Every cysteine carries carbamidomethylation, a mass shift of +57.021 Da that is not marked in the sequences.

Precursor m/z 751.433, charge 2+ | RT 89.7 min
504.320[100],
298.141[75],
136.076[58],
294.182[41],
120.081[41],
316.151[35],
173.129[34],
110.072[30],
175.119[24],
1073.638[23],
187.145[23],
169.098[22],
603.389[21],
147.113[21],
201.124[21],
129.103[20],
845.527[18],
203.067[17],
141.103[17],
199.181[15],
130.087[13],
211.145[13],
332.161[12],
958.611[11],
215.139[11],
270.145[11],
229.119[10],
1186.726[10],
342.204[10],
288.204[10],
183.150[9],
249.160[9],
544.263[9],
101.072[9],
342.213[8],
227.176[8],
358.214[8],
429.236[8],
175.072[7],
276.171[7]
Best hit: DSILDIK[GG]VPIFK
Confidence in the match: 99%
Elemental formula: C70H116N16O20
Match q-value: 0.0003
Organism: Homo sapiens
Precursor neutral mass: 1500.851 Da
Residues the ladder does not order: D1-S2, P9-I10
Interpreted peaks: {"147.113": "y1", "294.182": "y2", "504.320": "y4", "603.389": "y5", "845.527": "y6", "958.611": "y7", "1073.638": "y8", "1186.726": "y9", "203.067": "b2", "316.151": "b3", "429.236": "b4", "544.263": "b5", "129.103": "y1-H2O", "130.087": "y1-NH3", "276.171": "y2-H2O", "298.141": "b3-H2O", "175.072": "a2", "173.129": "int SI-CO", "183.150": "int PI-CO", "199.181": "int IL-CO", "201.124": "int SI", "211.145": "int PI", "227.176": "int IL", "229.119": "int LD", "342.204": "int ILD", "342.213": "int K[GG]V", "358.214": "int PIF", "120.081": "F immonium"}

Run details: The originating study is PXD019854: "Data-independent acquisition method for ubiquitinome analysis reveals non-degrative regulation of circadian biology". organism=Homo sapiens. Sample details: strain: U2OS; material: cells; treatment: MG132 (proteasome inhibitor); dose: 10 µM; time: 4 h; medium: DMEM with 10% fetal bovine serum; extract: diGly (K-ε-GG) antibody enrichment; fraction: pool P2. Cleavage enzyme: trypsin. Note that the data were acquired on Q Exactive with HCD fragmentation.